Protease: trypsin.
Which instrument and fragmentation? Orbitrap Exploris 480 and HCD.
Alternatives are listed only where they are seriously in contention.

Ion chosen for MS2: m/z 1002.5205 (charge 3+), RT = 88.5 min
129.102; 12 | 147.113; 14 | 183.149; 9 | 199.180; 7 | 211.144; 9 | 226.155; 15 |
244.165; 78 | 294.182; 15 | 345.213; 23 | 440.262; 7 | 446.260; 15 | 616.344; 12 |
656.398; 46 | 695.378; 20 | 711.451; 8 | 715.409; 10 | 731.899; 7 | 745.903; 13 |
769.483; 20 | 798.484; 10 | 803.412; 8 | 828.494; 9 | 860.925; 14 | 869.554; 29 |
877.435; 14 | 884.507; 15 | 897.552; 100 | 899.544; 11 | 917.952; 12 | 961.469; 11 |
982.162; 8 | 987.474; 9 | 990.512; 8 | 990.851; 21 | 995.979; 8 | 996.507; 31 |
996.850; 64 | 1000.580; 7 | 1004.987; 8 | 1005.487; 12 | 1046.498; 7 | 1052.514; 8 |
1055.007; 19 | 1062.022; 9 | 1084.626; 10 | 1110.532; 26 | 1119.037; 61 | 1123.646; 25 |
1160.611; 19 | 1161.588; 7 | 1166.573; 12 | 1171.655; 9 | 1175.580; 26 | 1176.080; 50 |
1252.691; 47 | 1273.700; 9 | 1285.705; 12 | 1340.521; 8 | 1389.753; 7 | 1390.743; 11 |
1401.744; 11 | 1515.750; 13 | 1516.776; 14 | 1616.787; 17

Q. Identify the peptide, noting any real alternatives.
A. ITLRLNSVPEEHTDDNSSIDLPLTTPK - secure

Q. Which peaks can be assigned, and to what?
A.
  897.552 b8
  244.165 y2
  996.850 p-NH3 3+
  1119.037 b20 2+
  1176.080 b21 2+ 13C
  1252.691 b11
  656.398 y6
  996.507 p-H2O 3+
  869.554 a8
  1175.580 b21 2+
  1110.532 b20-NH3 2+
  1123.646 b10
  345.213 y3
  769.483 y7
  695.378 b12 2+
  1055.007 y19 2+
  1616.787 y15
  446.260 y4
  884.507 y8
  226.155 y2-H2O
  147.113 y1
  860.925 b15 2+
  877.435 y16 2+
  745.903 b13 2+
  1515.750 y14
  129.102 y1-H2O
  917.952 b16 2+
  1166.573 b21-H2O 2+
  1005.487 b18 2+ 13C
  1285.705 y12
  961.469 b17 2+
  798.484 b7
  1084.626 y10
  1171.655 y11
  211.144 internal LP
  183.149 internal LP-CO
  711.451 b6
  1052.514 b19-H2O 2+
  1004.987 b18 2+
  803.412 b14 2+
  995.979 b18-H2O 2+
  1389.753 b12
  1046.498 y19-NH3 2+